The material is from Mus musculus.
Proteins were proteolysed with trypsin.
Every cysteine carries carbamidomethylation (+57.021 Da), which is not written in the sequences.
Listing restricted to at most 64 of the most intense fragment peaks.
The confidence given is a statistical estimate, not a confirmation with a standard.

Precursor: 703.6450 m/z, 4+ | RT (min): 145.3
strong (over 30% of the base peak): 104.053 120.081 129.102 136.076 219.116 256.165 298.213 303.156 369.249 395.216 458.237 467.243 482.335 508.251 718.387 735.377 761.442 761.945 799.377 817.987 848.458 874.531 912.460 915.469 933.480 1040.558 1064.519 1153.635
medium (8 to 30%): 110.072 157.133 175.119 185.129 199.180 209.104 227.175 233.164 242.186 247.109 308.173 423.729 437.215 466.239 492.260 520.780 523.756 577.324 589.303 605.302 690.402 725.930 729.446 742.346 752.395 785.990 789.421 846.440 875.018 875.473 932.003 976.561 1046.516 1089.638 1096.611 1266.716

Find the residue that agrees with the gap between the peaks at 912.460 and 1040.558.
The residue mass of lysine (K) is 128.095, which matches the gap of 128.098.

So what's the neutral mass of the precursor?
The calculation (m/z − 1.00728) × 4 returns 2810.551 Da.

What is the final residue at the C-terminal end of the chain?
That is arginine (R).

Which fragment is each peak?
104.053 (imm M); 110.072 (imm H); 136.076 (imm Y); 157.133 (IA-CO internal); 175.119 (y1); 185.129 (IA internal); 199.180 (IL-CO internal); 209.104 (b2); 227.175 (IL internal); 242.186 (LK internal); 256.165 (LAA internal); 298.213 (ILA internal); 303.156 (b6²⁺); 308.173 (b3); 369.249 (ILAA internal); 395.216 (b8²⁺); 423.729 (b9²⁺); 437.215 (b4); 458.237 (b10-H2O²⁺); 467.243 (b10²⁺); 492.260 (y4); 508.251 (b5); 520.780 (y9²⁺); 523.756 (b11-H2O²⁺); 577.324 (y10²⁺); 589.303 (b12²⁺); 605.302 (b6); 690.402 (y12²⁺); 718.387 (b7); 725.930 (y13²⁺); 729.446 (y14-CH4SO²⁺); 735.377 (y7-CH4SO); 742.346 (y6); 761.442 (y14²⁺); 761.945 (y14²⁺ M+1); 785.990 (y15-CH4SO²⁺); 789.421 (b8); 799.377 (y7); 817.987 (y15²⁺); 846.440 (b9); 848.458 (y8-CH4SO); 874.531 (y16²⁺); 912.460 (y8); 915.469 (b10-H2O); 933.480 (b10); 976.561 (y9-CH4SO); 1040.558 (y9); 1046.516 (b11-H2O); 1064.519 (b11); 1089.638 (y10-CH4SO); 1153.635 (y10); 1266.716 (y11)

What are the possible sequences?
AHVEAPIAGSMILAAILLKLGSYGM(ox)IR
Probability: 0.99

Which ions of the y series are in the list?
y1, y4, y6, y7, y8, y9, y10, y11, y12, y13, y14, y15 and y16.

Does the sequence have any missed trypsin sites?
Cleavage was missed after K19, for a total of 1.

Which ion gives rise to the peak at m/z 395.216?
m/z 395.216 is due to b8²⁺, that is, the first 8 residues (AHVEAPIA), charge 2+.